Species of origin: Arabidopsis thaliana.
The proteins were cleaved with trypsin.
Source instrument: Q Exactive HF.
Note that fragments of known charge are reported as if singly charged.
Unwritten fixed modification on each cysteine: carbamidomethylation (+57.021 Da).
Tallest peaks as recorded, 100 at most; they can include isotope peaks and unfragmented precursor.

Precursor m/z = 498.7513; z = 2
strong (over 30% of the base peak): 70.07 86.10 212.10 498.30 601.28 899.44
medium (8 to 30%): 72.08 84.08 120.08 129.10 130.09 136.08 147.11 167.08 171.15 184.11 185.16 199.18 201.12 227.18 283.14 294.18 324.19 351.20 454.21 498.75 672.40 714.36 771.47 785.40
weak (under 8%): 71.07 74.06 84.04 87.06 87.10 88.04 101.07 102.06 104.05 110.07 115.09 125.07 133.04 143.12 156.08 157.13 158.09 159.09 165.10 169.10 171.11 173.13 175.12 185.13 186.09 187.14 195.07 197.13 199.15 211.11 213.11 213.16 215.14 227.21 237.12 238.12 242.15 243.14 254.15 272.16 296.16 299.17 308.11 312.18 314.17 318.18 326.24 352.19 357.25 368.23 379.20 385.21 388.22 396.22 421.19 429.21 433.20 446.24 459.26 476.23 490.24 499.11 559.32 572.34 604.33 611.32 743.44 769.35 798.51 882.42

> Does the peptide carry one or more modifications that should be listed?
No, none to report.

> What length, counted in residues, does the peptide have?
8 residues in total.

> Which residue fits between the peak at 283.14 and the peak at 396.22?
A difference of 113.08 is observed; it matches leucine or isoleucine (L/I), residue mass 113.08.

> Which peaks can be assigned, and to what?
70.07 [immonium P] | 86.10 [immonium L/I] | 601.28 [y4] | 212.10 [b2] | 899.44 [y7] | 785.40 [y6] | 283.14 [b3] | 147.11 [y1] | 454.21 [y3] | 120.08 [immonium F] | 498.75 [prec++] | 714.36 [y5] | 129.10 [y1-H2O] | 294.18 [y2] | 184.11 [a2] | 84.08 [immonium K-NH3] | 130.09 [y1-NH3] | 882.42 [y7-NH3] | 308.11 [int FC] | 446.24 [int NAIF] | 299.17 [int NAI] | 185.13 [int AI] | 157.13 [int AI-CO] | 186.09 [int NA] | 396.22 [b4] | 133.04 [immonium C(cam)] | 490.24 [prec-NH3++] | 195.07 [b2-NH3] | 379.20 [b4-NH3] | 158.09 [int NA-CO] | 71.07 [immonium P 13C] | 87.10 [immonium L/I 13C] | 87.06 [immonium N] | 213.11 [b2 13C]

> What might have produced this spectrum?
1) PNAIFCFK (99%)